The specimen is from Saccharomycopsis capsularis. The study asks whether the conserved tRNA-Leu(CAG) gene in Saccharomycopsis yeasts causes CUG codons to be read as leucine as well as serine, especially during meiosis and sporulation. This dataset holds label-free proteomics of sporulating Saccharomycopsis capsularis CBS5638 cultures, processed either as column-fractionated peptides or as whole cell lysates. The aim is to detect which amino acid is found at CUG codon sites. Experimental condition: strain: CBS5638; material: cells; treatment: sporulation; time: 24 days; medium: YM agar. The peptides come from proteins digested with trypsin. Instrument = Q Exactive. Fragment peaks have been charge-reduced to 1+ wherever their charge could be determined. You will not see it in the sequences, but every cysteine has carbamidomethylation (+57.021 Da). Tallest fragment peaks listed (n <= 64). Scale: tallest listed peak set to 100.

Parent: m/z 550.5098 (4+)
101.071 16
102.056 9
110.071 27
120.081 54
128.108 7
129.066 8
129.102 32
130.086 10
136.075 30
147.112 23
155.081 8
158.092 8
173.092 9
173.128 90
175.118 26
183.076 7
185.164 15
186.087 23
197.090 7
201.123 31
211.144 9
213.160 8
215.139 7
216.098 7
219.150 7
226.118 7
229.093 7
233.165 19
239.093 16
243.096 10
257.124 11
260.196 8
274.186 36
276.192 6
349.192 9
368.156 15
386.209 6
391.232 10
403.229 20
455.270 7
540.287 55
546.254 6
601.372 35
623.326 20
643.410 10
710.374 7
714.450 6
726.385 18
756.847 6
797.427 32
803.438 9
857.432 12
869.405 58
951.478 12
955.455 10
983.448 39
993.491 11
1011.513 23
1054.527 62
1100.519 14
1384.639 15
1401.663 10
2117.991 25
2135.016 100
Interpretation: SIFIVGVDNVSSQQM[Oxidation]HEVR and a calcium ion in place of two protons (+37.947 Da), position not fixed by the fragments
Conf.: tentative, 40%
Measured neutral mass: 2198.010 Da
Peak annotations:
101.071 16 Imm-Q
102.056 9 Imm-E
110.071 27 Imm-H
120.081 54 Imm-F
128.108 7 ?
129.066 8 ?
129.102 32 ?
130.086 10 ?
136.075 30 ?
147.112 23 ?
155.081 8 ?
158.092 8 y1-17
173.092 9 ?
173.128 90 a2
175.118 26 y1
183.076 7 ?
185.164 15 ?
186.087 23 ?
197.090 7 ?
201.123 31 b2
211.144 9 ?
213.160 8 ?
215.139 7 ?
216.098 7 ?
219.150 7 ?
226.118 7 ?
229.093 7 ?
233.165 19 ?
239.093 16 ?
243.096 10 ?
257.124 11 ?
260.196 8 ?
274.186 36 y2
276.192 6 ?
349.192 9 ?
368.156 15 ?
386.209 6 ?
391.232 10 ?
403.229 20 y3
455.270 7 ?
540.287 55 y4
546.254 6 precursor-17^4+
601.372 35 ?
623.326 20 y5-64
643.410 10 ?
710.374 7 ?
714.450 6 ?
726.385 18 ?
756.847 6 ?
797.427 32 ?
803.438 9 ?
857.432 12 ?
869.405 58 b8
951.478 12 ?
955.455 10 a9
983.448 39 b9
993.491 11 ?
1011.513 23 ?
1054.527 62 ?
1100.519 14 ?
1384.639 15 b13
1401.663 10 ?
2117.991 25 ?
2135.016 100 ?